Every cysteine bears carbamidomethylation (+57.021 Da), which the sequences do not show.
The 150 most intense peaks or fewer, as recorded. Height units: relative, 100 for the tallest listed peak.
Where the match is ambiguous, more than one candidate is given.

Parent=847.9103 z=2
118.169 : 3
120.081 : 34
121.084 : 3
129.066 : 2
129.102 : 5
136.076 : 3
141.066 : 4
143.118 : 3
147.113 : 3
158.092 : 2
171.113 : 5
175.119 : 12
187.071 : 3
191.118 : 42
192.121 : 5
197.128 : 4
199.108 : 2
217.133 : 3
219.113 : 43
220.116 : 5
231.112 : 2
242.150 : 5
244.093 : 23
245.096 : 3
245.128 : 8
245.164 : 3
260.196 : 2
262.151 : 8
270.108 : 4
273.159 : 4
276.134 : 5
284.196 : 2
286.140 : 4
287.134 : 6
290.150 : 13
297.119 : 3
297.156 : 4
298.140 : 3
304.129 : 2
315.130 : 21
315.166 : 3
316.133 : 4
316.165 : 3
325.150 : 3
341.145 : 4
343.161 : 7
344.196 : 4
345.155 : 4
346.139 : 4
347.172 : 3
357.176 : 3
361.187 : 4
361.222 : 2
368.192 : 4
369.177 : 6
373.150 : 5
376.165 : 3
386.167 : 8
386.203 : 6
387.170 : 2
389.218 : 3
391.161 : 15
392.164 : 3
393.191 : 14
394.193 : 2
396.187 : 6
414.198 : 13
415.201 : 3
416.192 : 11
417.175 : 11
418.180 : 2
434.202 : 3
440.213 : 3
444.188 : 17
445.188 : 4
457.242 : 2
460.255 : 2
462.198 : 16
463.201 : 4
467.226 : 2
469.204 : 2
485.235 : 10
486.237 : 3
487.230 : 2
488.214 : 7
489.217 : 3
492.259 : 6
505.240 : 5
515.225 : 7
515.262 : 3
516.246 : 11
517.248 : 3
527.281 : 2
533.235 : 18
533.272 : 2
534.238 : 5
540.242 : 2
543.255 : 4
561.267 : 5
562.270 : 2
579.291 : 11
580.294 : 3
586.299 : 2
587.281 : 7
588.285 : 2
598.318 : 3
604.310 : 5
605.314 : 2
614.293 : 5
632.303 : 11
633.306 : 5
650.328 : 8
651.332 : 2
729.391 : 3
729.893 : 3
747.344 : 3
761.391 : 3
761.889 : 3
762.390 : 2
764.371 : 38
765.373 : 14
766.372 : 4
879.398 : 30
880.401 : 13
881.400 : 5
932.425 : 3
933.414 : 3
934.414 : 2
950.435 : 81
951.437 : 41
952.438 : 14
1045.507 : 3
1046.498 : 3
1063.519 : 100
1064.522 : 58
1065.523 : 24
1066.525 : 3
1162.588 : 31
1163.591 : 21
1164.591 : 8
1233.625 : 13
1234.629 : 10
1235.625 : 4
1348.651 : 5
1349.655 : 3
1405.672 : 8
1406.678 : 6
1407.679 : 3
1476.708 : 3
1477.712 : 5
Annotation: 175.119: y1 +R; 262.151: y2 +S; 393.191: y3 +M; 492.259: y4 +V; 579.291: y5 +S; 650.328: y6 +A; 764.371: y7 +N; 879.398: y8 +D; 950.435: y9 +A; 1063.519: y10 +I; 1162.588: y11 +V; 1233.625: y12 +A; 1348.651: y13 +D; 1405.672: y14 +G; 1476.708: y15 +A; 219.113: b2 +AF; 290.150: b3 +A; 347.172: b4 +G; 462.198: b5 +D; 533.235: b6 +A; 632.303: b7 +V; 158.092: y1-NH3; 376.165: y3-NH3; 747.344: y7-NH3; 932.425: y9-H2O; 933.414: y9-NH3; 444.188: b5-H2O; 515.225: b6-H2O; 614.293: b7-H2O; 191.118: a2; 434.202: a5; 505.240: a6; 604.310: a7; 129.066: AG internal; 143.118: AV-CO internal; 171.113: AV internal; 187.071: DA internal; 244.093: AGD internal; 276.134: FAG internal; 284.196: AVI internal; 286.140: DAV internal; 315.130: AGDA internal; 343.161: GDAV internal; 391.161: FAGD internal; 414.198: IADN internal; 120.081: F immonium; 121.084: F immonium M+1; 192.121: a2 M+1; 220.116: b2 M+1; 245.096: AGD internal M+1; 316.133: AGDA internal M+1; 392.164: FAGD internal M+1; 394.193: y3 M+1; 415.201: IADN internal M+1; 445.188: b5-H2O M+1; 463.201: b5 M+1; 534.238: b6 M+1; 580.294: y5 M+1; 605.314: a7 M+1; 633.306: b7 M+1; 651.332: y6 M+1; 765.373: y7 M+1; 766.372: y7 M+2; 880.401: y8 M+1; 881.400: y8 M+2; 934.414: y9-NH3 M+1; 951.437: y9 M+1; 952.438: y9 M+2; 1064.522: y10 M+1; 1065.523: y10 M+2; 1066.525: y10 M+3; 1163.591: y11 M+1; 1164.591: y11 M+2; 1234.629: y12 M+1; 1235.625: y12 M+2; 1349.655: y13 M+1; 1406.678: y14 M+1; 1407.679: y14 M+2; 1477.712: y15 M+1
Peptide matches:
1) AFAGDAVIADNASVMSR (0.99)
Modifications: none | Error: -2.0 ppm | Explained intensity: 78% | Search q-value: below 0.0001 | Protein: Outer membrane protein transport protein (VSAL_I2269, B6EJ27) | Position in protein: 41-57 | Neutral mass: 1693.806 Da | Order taken from the database: A1-F2

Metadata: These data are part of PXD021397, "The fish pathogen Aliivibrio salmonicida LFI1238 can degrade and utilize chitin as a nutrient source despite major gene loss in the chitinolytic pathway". In terms of species, the sample is from Aliivibrio salmonicida LFI1238. Sample conditions: strain: LFI1238; medium: minimal medium with 1% beta-chitin as sole carbon source; time: mid-exponential phase. The protein sample was treated with trypsin for digestion. The peptide ions were fragmented by HCD; the mass spectrometer was Q Exactive.